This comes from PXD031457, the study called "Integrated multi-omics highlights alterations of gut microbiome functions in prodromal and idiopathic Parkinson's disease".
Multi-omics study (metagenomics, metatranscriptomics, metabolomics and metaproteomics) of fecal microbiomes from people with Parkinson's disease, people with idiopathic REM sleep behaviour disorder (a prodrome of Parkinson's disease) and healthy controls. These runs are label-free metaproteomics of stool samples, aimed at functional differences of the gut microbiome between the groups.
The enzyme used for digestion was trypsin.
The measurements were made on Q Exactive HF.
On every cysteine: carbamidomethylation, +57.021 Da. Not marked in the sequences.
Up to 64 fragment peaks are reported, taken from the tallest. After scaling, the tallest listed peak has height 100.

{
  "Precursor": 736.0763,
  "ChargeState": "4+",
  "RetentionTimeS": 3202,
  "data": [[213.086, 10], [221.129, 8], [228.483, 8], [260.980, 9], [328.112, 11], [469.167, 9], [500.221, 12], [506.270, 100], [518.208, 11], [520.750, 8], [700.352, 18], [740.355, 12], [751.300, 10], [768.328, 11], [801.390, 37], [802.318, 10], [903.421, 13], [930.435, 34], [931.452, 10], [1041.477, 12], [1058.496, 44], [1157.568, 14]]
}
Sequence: FTHNPGHEDTPDDASYVQETGHPAYR
How sure: good, 90%
Alternatives: none
Theoretical neutral mass: 2940.2699 Da | Explained intensity: 83% | Backbone bonds with an ion: 9 of 25 | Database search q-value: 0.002 | Measured neutral mass: 2940.276 Da | Order not fixed by the main ion series: F1-N4, P5-D9, P11-Y16, G21-H22, P23-R26
Labelled peaks:
| m/z | ion |
|---|---|
| 213.086 | int PD |
| 221.129 | a2 |
| 328.112 | int PDD |
| 500.221 | b4 |
| 506.270 | y4 |
| 518.208 | b9(2+) |
| 520.750 | y9-H2O(2+) |
| 700.352 | y6 |
| 801.390 | y7 |
| 802.318 | b15-H2O(2+) |
| 903.421 | y16(2+) |
| 930.435 | y8 |
| 1041.477 | y9-NH3 |
| 1058.496 | y9 |
| 1157.568 | y10 |